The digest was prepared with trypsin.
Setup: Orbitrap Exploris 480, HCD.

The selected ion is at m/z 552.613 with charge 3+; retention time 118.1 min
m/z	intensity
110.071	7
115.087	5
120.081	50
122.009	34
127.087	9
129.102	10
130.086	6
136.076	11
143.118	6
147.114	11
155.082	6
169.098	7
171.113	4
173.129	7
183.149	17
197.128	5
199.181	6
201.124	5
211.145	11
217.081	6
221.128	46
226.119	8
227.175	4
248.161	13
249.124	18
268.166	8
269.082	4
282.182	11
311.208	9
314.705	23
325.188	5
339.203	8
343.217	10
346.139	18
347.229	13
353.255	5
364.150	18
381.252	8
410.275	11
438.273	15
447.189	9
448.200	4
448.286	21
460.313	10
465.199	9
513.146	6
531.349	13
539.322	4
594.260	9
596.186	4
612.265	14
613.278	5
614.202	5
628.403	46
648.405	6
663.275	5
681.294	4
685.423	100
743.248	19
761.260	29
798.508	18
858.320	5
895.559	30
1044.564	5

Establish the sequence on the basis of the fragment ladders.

The precursor ion (m/z 552.613, charge 3+) has a neutral mass of 1654.817 Da.

y series | from C-terminus | start H2O + H+ (19.018):
y1 147.114: +128.096 = K
y2 248.161: +101.047 = T
y3 347.229: +99.068 = V
y4 460.313: +113.084 = L/I
y5 531.349: +71.036 = A
y6 628.403: +97.054 = P
y7 685.423: +57.020 = G
y8 798.508: +113.085 = L/I
y9 895.559: +97.051 = P
y10 1044.564: +149.005 = C(+45.99)
Mass difference, last y ion to MH+: 611.26 = a gap of unknown composition

b series, read from the N-terminus, starting from a proton (1.007):
b2 249.124: +248.117 = a gap (could be F + T, in either order)
b3 364.150: +115.026 = D
b4 465.199: +101.049 = T
b5 612.265: +147.066 = F
b6 761.260: +148.995 = C(+45.99)
b7 858.320: +97.060 = P

Partial sequence: [248.117 Da]DTFC[+45.9877]PLGPALVTK. L is written for L/I.

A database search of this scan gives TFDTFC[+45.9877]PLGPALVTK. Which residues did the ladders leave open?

Gap 248.117 -> TF (248.116)
Calculated mass 1654.810 Da; observed 1654.817 Da.

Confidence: very strong
Fragment matches:
147.114,y1
248.161,y2
347.229,y3
460.313,y4
531.349,y5
628.403,y6
314.705,y6^2
685.423,y7
343.217,y7^2
798.508,y8
895.559,y9
448.286,y9^2
1044.564,y10
249.124,b2
364.150,b3
465.199,b4
612.265,b5
761.260,b6
858.320,b7
129.102,y1-H2O
130.086,y1-NH3
346.139,b3-H2O
447.189,b4-H2O
594.260,b5-H2O
743.248,b6-H2O
221.128,a2
127.087,internal-GP-CO
143.118,internal-LG-CO
155.082,internal-GP
169.098,internal-PA
171.113,internal-LG
173.129,internal-VT-CO
183.149,internal-PL-CO
201.124,internal-VT
211.145,internal-PL
217.081,internal-DT
226.119,internal-GPA
268.166,internal-PLG
282.182,internal-PAL
339.203,internal-LGPA
381.252,internal-PALV
513.146,internal-DTFC[+45.9877]
120.081,immonium F